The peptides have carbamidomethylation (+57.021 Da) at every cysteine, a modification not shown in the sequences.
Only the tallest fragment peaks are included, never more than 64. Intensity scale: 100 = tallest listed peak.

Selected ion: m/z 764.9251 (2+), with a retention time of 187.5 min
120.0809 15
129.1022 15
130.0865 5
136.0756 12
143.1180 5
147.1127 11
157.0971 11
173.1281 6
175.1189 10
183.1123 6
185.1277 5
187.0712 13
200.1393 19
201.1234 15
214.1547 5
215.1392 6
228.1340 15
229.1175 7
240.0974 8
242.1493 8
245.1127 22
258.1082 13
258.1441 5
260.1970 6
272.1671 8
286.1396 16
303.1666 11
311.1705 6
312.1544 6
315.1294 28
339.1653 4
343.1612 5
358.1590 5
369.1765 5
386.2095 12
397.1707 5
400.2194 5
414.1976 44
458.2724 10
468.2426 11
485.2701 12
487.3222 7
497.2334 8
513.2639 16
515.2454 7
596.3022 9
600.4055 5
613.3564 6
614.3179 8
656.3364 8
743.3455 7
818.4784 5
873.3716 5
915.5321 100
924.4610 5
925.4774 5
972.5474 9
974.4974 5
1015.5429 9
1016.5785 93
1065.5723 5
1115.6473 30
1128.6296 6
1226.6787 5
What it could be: {"VGEQVTPSMLNLLK": "99%"}
Modified residues: none
Molecular formula: C67H117N17O21S
Precursor error: +1.7 ppm
Matched intensity: 69%
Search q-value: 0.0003
Residues whose order the peaks leave open: V1-G2, S8-M9, N11-L12
Annotated peaks:
120.0809 15 ?
129.1022 15 a2
130.0865 5 y1-NH3
136.0756 12 ?
143.1180 5 ?
147.1127 11 y1
157.0971 11 b2
173.1281 6 int(VT-CO)
175.1189 10 ?
183.1123 6 int(VT-H2O)
185.1277 5 ?
187.0712 13 int(GE)
200.1393 19 int(QV-CO)
201.1234 15 int(VT)
214.1547 5 ?
215.1392 6 ?
228.1340 15 int(QV)
229.1175 7 ?
240.0974 8 int(EQ-H2O)
242.1493 8 ?
245.1127 22 ?
258.1082 13 int(EQ)
258.1441 5 a3
260.1970 6 y2
272.1671 8 ?
286.1396 16 b3
303.1666 11 ?
311.1705 6 ?
312.1544 6 ?
315.1294 28 int(GEQ)
339.1653 4 ?
343.1612 5 ?
358.1590 5 ?
369.1765 5 ?
386.2095 12 ?
397.1707 5 b4-NH3
400.2194 5 ?
414.1976 44 b4
458.2724 10 y8++
468.2426 11 ?
485.2701 12 a5
487.3222 7 y4
497.2334 8 ?
513.2639 16 b5
515.2454 7 ?
596.3022 9 b6-H2O
600.4055 5 y5
613.3564 6 y11-H2O++
614.3179 8 b6
656.3364 8 ?
743.3455 7 ?
818.4784 5 y7
873.3716 5 ?
915.5321 100 y8
924.4610 5 ?
925.4774 5 ?
972.5474 9 ?
974.4974 5 ?
1015.5429 9 ?
1016.5785 93 y9
1065.5723 5 ?
1115.6473 30 y10
1128.6296 6 ?
1226.6787 5 y11-NH3

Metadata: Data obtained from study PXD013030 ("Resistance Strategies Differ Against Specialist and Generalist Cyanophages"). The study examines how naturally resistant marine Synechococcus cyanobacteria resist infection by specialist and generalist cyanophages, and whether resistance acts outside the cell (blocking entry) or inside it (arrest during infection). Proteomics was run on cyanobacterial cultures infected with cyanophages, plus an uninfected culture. The sample: organism: Synechococcus; treatment: cyanophage infection. The sample was digested using trypsin. For these measurements the instrument was Q Exactive and fragmentation was done by HCD.